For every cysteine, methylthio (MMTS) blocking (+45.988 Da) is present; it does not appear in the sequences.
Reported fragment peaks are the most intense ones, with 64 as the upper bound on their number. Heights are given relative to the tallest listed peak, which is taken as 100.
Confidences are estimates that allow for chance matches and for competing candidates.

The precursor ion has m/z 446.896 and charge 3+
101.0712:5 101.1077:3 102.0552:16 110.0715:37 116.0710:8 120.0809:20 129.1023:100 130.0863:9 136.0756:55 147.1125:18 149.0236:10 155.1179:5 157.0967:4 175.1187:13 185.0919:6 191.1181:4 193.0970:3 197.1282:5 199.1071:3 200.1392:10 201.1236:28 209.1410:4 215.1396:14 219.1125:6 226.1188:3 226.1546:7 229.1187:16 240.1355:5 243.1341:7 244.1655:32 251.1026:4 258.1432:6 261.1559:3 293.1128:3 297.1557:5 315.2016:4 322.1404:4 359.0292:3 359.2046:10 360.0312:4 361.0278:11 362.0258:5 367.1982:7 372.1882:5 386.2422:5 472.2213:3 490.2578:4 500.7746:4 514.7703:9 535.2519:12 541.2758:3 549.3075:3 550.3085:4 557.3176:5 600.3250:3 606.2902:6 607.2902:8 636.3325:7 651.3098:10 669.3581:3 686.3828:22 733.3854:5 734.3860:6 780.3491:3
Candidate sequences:
#1 KEGGYAPSYAAPK (0.99)
PTMs: none
Chemical formula: C61H91N15O19
Calculated mass: 1337.6616 Da
Share of listed intensity explained: 48%
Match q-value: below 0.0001
Measured neutral mass: 1337.666 Da
Stretches of unproven order: K1-E2
Peak identities:
* 101.11 = a1
* 102.06 = imm(E)
* 129.10 = y1-H2O
* 130.09 = y1-NH3
* 136.08 = imm(Y)
* 147.11 = y1
* 226.15 = y2-H2O
* 240.14 = b2-H2O
* 244.17 = y2
* 258.14 = b2
* 297.16 = b3-H2O
* 315.20 = y3
* 322.14 = int(SYA)
* 367.20 = y7++
* 372.19 = b4
* 386.24 = y4
* 535.25 = b5
* 541.28 = y11++
* 549.31 = y5
* 606.29 = b6
* 636.33 = y6
* 733.39 = y7

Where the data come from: The sample was taken from Diaphorina citri. Enzyme used for proteolysis: trypsin. Acquisition was done on Q Exactive.